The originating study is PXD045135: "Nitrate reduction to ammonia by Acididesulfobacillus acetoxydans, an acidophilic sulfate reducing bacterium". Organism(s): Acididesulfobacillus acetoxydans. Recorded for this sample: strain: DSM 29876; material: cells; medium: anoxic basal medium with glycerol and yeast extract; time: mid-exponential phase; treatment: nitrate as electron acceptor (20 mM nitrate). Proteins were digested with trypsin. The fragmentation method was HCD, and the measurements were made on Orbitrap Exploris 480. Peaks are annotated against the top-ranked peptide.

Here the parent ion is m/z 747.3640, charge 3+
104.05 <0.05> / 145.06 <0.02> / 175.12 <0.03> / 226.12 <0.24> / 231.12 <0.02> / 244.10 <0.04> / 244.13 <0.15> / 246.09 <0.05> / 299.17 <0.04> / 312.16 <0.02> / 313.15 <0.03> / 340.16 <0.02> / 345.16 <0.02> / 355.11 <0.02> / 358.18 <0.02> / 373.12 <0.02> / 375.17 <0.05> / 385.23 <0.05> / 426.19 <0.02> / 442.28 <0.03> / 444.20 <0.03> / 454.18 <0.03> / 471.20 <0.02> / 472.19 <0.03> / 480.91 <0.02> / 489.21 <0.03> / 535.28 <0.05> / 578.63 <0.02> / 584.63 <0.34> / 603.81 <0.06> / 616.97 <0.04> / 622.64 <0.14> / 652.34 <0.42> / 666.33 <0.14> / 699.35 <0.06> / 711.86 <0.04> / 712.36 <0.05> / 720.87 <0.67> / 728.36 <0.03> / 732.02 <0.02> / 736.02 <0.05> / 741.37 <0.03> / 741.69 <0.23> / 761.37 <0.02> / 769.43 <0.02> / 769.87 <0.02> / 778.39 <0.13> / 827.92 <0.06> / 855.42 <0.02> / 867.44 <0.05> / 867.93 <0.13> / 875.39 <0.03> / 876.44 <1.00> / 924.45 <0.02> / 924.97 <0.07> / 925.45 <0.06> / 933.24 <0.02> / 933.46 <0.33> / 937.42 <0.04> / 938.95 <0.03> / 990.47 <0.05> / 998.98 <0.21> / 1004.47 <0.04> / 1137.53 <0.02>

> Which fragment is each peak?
{"876.44": "y17 2+", "720.87": "y14 2+", "652.34": "y13 2+", "933.46": "y18 2+", "226.12": "b3-H2O", "741.69": "prec-NH3 3+", "998.98": "y19 2+", "244.13": "b3", "666.33": "y19 3+", "778.39": "y15 2+", "867.93": "y17-NH3 2+", "699.35": "y20 3+", "603.81": "y12 2+", "827.92": "y16 2+", "535.28": "y11 2+", "867.44": "y17-H2O 2+", "375.17": "b4", "385.23": "y7 2+", "712.36": "y14-NH3 2+", "104.05": "imm M", "990.47": "y19-NH3 2+", "246.09": "internal MN", "711.86": "y14-H2O 2+", "244.10": "internal GGE", "937.42": "b9", "741.37": "prec-H2O 3+", "442.28": "y4", "472.19": "b5-NH3", "489.21": "b5", "728.36": "y21 3+", "175.12": "y1", "312.16": "internal PVD", "769.87": "y15-NH3 2+", "345.16": "internal VMN", "231.12": "internal VM", "471.20": "b5-H2O", "145.06": "b2"}

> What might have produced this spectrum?
GSVMNPVDHPHGGGEGRNPIGR (0.99)